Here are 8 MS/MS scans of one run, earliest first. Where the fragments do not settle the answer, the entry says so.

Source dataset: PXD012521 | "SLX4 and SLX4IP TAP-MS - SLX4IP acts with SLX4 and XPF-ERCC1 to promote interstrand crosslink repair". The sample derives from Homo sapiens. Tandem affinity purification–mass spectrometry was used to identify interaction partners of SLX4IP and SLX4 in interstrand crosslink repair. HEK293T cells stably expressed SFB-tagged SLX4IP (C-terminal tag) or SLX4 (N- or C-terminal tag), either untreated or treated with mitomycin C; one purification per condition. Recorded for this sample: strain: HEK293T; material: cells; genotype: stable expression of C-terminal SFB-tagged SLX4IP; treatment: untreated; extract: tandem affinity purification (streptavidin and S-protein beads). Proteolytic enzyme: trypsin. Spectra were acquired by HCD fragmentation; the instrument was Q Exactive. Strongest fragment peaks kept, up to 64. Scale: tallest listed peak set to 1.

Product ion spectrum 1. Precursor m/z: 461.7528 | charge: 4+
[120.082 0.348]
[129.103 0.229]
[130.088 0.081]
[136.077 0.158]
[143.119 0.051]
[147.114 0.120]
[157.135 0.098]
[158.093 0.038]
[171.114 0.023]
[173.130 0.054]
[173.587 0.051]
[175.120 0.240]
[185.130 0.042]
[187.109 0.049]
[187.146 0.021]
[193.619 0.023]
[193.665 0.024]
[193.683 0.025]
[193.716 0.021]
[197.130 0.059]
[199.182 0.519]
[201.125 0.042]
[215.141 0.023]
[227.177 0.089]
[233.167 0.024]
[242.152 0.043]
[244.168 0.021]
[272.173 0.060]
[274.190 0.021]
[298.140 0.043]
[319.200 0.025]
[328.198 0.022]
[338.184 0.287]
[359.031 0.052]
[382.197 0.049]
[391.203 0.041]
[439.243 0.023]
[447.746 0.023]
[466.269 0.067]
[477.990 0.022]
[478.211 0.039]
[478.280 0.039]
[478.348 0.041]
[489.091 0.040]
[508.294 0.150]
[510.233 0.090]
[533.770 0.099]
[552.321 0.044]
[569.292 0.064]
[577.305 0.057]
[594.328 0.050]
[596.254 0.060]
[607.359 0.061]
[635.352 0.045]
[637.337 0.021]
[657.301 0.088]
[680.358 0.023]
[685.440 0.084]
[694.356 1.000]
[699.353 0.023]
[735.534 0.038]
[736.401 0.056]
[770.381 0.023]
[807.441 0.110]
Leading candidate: LSRDHATLN[Deamidated]GALQFATK
Match confidence: probable
Fragment ions:
147.114,y1
319.200,y3
466.269,y4
594.328,y5
201.125,b2
680.358,b6
391.203,b7²⁺
447.746,b8²⁺
533.770,b10²⁺
569.292,b11²⁺
129.103,y1-H2O
130.088,y1-NH3
577.305,y5-NH3
382.197,b7-H2O²⁺
173.130,a2
242.152,internal-GAL
120.082,imm F

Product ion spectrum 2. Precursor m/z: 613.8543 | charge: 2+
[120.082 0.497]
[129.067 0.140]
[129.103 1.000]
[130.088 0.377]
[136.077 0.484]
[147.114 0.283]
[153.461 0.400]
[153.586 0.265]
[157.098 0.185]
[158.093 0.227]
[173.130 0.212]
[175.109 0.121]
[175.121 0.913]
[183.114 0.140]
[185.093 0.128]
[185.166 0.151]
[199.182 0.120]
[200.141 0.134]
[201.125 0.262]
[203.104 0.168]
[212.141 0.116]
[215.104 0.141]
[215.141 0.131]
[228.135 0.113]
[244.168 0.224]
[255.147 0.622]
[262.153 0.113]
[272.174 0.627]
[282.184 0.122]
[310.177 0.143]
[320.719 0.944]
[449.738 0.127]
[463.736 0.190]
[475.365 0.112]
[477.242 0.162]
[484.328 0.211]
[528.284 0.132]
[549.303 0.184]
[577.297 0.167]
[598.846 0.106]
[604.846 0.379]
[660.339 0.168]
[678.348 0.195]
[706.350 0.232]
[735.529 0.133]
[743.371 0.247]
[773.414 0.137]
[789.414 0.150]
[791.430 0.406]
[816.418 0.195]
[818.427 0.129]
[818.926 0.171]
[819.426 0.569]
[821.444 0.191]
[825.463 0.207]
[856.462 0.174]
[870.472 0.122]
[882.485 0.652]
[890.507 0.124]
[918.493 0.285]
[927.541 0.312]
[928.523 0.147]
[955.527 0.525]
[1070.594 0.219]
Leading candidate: [Formyl]-VSLGSDRLVPR
Match confidence: uncertain
Other contenders: VS[Formyl]LGSDRLVPR - outside chance
The site of the modification is ambiguous.
Fragment ions (first sequence):
175.121,y1
272.174,y2
484.328,y4
320.719,y5²⁺
215.104,b2
743.371,b7
856.462,b8
955.527,b9
158.093,y1-NH3
255.147,y2-NH3
825.463,y7-NH3
882.485,y8-NH3
310.177,b3-H2O
604.846,prec-H2O²⁺

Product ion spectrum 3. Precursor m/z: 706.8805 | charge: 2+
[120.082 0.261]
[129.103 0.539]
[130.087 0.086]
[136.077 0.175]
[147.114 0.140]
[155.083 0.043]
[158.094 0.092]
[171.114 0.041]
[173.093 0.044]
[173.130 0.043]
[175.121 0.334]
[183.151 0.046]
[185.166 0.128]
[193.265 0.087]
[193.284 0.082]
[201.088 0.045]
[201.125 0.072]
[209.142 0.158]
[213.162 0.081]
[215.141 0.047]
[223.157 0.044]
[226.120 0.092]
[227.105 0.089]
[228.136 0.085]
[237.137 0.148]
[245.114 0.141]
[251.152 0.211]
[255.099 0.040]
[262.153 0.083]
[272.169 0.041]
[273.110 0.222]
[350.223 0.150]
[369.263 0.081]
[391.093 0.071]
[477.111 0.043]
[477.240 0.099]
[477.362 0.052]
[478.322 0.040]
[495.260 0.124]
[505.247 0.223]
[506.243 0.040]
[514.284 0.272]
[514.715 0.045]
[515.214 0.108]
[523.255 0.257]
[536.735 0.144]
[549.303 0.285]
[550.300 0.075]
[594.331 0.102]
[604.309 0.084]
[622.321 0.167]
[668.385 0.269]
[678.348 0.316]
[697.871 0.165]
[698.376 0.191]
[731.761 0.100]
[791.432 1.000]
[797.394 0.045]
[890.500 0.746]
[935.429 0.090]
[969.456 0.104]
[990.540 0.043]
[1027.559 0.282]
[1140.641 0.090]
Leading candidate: E[Methyl]ELHVLESLSSR
Match confidence: uncertain
Other contenders: EE[Methyl]LHVLESLSSR - uncertain
The site of the modification is ambiguous.
Fragment ions (first sequence):
175.121,y1
262.153,y2
549.303,y5
678.348,y6
791.432,y7
890.500,y8
1027.559,y9
514.284,y9²⁺
1140.641,y10
273.110,b2
523.255,b4
622.321,b5
158.094,y1-NH3
255.099,b2-H2O
505.247,b4-H2O
604.309,b5-H2O
245.114,a2
495.260,a4
594.331,a5
697.871,prec-H2O²⁺
173.130,internal-SL-CO
185.166,internal-VL-CO
201.125,internal-SL
209.142,internal-HV-CO
213.162,internal-VL
223.157,internal-LH-CO
237.137,internal-HV
251.152,internal-LH
350.223,internal-LHV
698.376,prec-H2O²⁺ M+1

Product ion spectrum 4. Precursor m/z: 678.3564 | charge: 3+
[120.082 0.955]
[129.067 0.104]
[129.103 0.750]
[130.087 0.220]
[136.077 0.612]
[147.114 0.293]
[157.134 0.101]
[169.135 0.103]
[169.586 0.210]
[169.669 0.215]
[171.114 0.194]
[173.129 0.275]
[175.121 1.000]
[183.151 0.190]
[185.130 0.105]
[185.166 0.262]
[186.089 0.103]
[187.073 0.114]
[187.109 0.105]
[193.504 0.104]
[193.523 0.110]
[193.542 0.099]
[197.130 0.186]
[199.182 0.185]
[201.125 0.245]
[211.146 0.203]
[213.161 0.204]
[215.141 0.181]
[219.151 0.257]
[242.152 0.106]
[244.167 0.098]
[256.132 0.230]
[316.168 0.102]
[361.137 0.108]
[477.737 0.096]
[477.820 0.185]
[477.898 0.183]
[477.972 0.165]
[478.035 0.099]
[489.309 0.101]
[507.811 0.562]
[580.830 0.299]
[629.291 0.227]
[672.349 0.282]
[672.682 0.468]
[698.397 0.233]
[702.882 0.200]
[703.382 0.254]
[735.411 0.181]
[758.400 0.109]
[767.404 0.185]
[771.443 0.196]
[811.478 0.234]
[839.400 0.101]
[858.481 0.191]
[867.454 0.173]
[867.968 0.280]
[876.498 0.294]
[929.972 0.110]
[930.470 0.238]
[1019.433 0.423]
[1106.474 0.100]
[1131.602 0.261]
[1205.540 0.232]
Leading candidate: [Formyl]-RDTVETSSDSVIAEIARR
Match confidence: outside chance
Fragment ions:
175.121,y1
507.811,y9²⁺
702.882,y13²⁺
767.404,y14²⁺
629.291,b5
1019.433,b9
1106.474,b10
1205.540,b11
929.972,b17²⁺
698.397,y6-NH3
758.400,y14-H2O²⁺
672.349,prec-H2O³⁺
672.682,prec-NH3³⁺
703.382,y13²⁺ M+1
930.470,b17²⁺ M+1

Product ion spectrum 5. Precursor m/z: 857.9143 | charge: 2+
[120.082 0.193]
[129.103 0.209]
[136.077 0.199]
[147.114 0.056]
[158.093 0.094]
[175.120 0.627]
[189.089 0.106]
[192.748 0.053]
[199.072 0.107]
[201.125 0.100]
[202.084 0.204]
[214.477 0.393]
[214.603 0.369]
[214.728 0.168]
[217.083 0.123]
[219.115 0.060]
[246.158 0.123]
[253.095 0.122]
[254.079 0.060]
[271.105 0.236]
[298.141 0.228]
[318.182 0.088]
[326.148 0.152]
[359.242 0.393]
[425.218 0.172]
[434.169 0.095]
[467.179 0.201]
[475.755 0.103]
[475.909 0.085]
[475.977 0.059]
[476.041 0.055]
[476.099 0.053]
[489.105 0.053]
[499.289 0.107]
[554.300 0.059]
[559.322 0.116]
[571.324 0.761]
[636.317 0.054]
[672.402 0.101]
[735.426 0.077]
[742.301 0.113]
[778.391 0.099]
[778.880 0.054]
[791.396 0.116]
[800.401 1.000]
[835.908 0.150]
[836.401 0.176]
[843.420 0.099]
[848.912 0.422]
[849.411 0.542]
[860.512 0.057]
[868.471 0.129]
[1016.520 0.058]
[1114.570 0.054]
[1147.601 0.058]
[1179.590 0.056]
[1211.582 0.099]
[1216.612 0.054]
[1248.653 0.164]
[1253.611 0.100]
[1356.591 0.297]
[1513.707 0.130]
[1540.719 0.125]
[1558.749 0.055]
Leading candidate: DTVETSSDSVIAEIAR with a sodium ion in place of a proton (+21.982 Da); the site is not settled
Match confidence: probable
Fragment ions:
175.120,y1
246.158,y2
359.242,y3
559.322,y5
672.402,y6
1147.601,y11
1248.653,y12
800.401,y15²⁺
217.083,b2
467.179,b4
1356.591,b13
1540.719,b15
158.093,y1-NH3
791.396,y15-H2O²⁺
199.072,b2-H2O
298.141,b3-H2O
189.089,a2
848.912,prec-H2O²⁺
849.411,prec-NH3²⁺
201.125,internal-TV

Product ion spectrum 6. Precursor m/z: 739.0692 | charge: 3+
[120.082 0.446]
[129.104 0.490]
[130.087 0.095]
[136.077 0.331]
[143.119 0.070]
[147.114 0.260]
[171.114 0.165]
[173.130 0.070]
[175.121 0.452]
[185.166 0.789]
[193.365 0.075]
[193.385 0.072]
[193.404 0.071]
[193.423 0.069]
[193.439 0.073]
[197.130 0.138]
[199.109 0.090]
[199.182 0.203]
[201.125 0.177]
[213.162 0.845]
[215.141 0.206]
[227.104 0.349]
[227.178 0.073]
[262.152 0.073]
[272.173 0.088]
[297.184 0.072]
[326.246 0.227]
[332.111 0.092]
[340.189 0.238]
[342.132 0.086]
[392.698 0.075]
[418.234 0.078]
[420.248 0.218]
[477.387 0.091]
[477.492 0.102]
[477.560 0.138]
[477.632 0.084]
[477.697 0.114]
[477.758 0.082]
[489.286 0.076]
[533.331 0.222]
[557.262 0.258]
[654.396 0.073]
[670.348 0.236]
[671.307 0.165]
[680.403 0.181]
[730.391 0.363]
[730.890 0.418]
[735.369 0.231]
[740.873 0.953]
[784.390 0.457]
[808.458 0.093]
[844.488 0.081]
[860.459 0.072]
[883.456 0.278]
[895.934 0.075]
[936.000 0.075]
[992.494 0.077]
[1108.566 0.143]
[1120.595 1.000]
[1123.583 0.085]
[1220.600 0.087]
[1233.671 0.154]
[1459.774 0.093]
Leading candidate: VLIVSEDPELPYM[Dioxidation]RPPLSK
Match confidence: outside chance
Fragment ions:
147.114,y1
860.459,y7
1120.595,y9
1233.671,y10
1459.774,y12
730.391,y12²⁺
895.934,y15²⁺
213.162,b2
326.246,b3
129.104,y1-H2O
130.087,y1-NH3
185.166,a2
332.111,internal-SED
340.189,internal-PEL
342.132,internal-EDP
136.077,imm Y
730.890,y12²⁺ M+1

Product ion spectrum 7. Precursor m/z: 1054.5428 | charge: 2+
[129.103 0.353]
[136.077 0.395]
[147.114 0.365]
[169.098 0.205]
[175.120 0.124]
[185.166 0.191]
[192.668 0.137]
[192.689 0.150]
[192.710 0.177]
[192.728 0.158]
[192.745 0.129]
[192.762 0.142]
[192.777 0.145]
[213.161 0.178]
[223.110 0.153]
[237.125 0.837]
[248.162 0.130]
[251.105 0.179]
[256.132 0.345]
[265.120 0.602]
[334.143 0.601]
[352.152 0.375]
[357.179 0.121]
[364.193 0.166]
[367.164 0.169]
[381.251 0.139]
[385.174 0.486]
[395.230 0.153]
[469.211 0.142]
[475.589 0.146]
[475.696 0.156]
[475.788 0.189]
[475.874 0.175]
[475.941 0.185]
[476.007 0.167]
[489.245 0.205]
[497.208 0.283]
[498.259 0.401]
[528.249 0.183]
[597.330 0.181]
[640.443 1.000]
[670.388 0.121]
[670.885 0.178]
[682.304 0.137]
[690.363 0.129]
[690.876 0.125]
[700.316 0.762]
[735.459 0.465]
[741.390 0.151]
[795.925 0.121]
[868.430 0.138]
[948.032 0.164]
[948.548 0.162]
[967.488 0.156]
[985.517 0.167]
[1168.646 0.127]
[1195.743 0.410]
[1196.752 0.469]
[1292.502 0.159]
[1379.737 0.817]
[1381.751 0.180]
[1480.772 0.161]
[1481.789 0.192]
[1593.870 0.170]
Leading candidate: TYSYLTPDLW[Oxidation]KETVFTK
Match confidence: uncertain
Other contenders: TYSYLTP[Oxidation]DLWKETVFTK - outside chance
The site of the modification is ambiguous.
Fragment ions (first sequence):
147.114,y1
248.162,y2
395.230,y3
1379.737,y11
690.363,y11²⁺
1480.772,y12
1593.870,y13
265.120,b2
352.152,b3
129.103,y1-H2O
334.143,b3-H2O
497.208,b4-H2O
237.125,a2
528.249,internal-PDLW[Oxidation]
136.077,imm Y

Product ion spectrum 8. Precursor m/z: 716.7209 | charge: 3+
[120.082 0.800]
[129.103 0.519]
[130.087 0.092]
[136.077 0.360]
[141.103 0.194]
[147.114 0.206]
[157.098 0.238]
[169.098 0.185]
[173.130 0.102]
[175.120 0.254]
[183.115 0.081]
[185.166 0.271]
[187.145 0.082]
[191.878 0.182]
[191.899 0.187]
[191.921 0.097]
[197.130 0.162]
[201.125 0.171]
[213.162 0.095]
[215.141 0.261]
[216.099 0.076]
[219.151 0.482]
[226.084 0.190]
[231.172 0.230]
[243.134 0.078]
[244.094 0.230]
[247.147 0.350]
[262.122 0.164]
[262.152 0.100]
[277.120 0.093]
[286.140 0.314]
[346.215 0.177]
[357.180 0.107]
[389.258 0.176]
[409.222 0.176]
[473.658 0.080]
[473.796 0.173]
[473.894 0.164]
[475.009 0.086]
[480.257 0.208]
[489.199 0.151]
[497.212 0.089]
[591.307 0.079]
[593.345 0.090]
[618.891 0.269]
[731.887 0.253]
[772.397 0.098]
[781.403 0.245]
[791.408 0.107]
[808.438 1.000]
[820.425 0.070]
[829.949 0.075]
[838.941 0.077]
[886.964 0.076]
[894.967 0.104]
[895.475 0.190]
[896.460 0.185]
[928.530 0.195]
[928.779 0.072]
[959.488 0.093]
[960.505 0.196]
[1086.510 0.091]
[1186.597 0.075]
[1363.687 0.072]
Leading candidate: LENDQIESLRQRFGGGQAK selected as M+2
Match confidence: uncertain
Fragment ions:
147.114,y1
346.215,y3
895.475,y16²⁺
243.134,b2
357.180,b3
129.103,y1-H2O
130.087,y1-NH3
201.125,y2-NH3
886.964,y16-NH3²⁺
215.141,a2
120.082,imm F